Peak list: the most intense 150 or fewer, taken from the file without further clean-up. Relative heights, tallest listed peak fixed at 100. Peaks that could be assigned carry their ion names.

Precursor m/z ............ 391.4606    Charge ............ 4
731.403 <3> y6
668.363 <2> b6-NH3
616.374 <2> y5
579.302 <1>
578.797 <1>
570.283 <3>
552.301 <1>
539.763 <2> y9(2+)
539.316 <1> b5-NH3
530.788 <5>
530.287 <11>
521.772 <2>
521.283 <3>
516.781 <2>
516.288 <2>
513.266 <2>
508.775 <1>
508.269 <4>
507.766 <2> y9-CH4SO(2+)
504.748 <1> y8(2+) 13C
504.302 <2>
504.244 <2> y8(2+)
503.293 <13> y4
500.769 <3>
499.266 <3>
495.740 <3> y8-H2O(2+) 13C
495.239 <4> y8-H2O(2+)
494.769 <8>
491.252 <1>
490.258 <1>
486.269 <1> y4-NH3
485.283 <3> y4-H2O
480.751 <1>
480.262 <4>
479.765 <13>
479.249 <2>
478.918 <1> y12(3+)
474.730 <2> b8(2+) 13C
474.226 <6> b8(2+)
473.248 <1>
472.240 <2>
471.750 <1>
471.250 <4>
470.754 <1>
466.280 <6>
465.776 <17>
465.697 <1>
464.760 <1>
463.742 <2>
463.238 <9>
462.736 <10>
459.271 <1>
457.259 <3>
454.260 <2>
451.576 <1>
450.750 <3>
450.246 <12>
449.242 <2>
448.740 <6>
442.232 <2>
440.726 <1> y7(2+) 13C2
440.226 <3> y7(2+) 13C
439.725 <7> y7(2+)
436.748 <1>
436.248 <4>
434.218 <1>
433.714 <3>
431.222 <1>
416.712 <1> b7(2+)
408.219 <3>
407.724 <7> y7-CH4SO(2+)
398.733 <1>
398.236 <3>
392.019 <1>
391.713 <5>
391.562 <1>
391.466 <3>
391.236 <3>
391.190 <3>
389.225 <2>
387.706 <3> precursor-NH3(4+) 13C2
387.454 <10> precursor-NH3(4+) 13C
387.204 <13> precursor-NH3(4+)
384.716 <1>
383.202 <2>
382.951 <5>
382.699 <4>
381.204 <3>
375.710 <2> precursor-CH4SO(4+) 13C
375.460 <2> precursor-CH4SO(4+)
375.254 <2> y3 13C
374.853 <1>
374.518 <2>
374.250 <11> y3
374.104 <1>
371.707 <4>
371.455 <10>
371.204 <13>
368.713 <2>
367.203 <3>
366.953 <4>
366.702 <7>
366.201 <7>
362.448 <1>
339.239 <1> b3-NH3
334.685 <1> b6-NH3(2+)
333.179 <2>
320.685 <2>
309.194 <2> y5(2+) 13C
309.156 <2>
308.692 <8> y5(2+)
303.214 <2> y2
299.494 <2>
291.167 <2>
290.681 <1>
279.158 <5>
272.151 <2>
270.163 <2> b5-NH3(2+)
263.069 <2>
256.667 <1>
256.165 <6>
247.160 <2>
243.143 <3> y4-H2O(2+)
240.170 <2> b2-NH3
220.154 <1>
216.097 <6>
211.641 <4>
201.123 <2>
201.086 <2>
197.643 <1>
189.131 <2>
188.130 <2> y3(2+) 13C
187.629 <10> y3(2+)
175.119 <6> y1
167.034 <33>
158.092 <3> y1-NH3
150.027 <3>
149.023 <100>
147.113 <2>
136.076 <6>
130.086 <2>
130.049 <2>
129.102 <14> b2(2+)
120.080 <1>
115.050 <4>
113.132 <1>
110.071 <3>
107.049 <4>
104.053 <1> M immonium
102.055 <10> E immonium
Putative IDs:
1. KKVEAEM(ox)DLEAKR (99%)
Modifications: oxidation on M7; Molecular formula: C65H115N19O23S; Precursor mass error: -0.1 ppm; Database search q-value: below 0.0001; Precursor neutral mass: 1561.813 Da

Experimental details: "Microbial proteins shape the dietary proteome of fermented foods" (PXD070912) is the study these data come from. Sample details: material: tempeh; extract: SDS lysate, S-Trap tryptic peptides. The enzyme used for digestion was trypsin. The peptide ions were fragmented by HCD; the mass spectrometer was Orbitrap Exploris 480.